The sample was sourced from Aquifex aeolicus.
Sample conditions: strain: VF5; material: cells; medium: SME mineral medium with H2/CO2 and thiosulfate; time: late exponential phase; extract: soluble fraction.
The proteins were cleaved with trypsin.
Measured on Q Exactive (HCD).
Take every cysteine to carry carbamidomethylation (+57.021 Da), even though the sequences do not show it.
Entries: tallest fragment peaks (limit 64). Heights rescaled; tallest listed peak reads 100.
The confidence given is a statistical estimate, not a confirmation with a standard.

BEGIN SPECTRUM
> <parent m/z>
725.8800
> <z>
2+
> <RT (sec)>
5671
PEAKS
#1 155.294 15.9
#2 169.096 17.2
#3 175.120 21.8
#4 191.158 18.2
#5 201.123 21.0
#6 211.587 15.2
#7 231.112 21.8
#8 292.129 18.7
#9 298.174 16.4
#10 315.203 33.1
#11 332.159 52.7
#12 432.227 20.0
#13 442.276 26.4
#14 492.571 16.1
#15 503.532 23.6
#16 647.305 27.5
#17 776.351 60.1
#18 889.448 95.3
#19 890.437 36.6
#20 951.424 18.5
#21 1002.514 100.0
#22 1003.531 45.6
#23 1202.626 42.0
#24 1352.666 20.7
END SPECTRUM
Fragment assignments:
ion	m/z
y(1)	175.120
internal-TV	201.123
b(2)-H2O	231.112
b(3)-H2O	332.159
y(4)	432.227
y(6)	647.305
y(7)	776.351
y(8)	889.448
y(9)	1002.514
y(11)	1202.626
Rank 1: FTTVLLENTAGER
Confidence: very strong, 99%
Elemental formula: C63H103N17O22
Calculated mass: 1449.7464 Da
Intensity explained: 59%
Cleavages seen: 7 of 12
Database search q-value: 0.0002
Protein: Probable endonuclease 4 (nfo, O67551)
Observed mass: 1449.745 Da